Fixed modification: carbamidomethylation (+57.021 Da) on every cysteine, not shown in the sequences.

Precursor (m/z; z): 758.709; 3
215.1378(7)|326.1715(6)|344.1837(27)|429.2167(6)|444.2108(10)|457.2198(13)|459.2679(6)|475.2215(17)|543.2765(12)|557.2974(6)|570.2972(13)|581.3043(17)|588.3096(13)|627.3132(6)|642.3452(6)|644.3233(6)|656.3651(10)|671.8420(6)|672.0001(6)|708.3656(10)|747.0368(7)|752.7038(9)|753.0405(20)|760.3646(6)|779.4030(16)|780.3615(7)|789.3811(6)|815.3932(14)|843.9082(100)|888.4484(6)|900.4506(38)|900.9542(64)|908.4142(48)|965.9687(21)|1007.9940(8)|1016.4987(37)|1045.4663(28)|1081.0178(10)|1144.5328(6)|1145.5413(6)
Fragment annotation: 581.30: y4, 908.41: y7 +PDD, 1045.47: y8 +H, 1144.53: y9 +V, 671.84: y11^2 +VV, 815.39: y14^2 +DTA, 843.91: y15^2 +G, 900.45: y16^2 +L, 965.97: y17^2 +M, 1016.50: y18^2 +T, 1081.02: y19^2 +E, 344.18: b3 +LET, 475.22: b4 +M, 588.31: b5 +L, 760.36: b7 +GD, 1007.99: y18-NH3^2, 326.17: b3-H2O, 457.22: b4-H2O, 570.30: b5-H2O, 627.31: b6-H2O, 215.14: a2, 752.70: p-H2O^3, 753.04: p-NH3^3, 900.95: y16^2+i, 1145.54: y9+i
Peptide: LETMLGDTAVVVHPDDDRYK, probability 0.99
Theoretical neutral mass: 2273.0998 Da
Intensity explained: 82%
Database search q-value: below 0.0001

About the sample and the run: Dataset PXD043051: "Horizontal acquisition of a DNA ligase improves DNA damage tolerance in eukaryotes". Source species: Adineta vaga. Sample details: material: whole animal soluble protein extract. Proteins were proteolysed with trypsin. Instrument for these spectra: timsTOF Pro.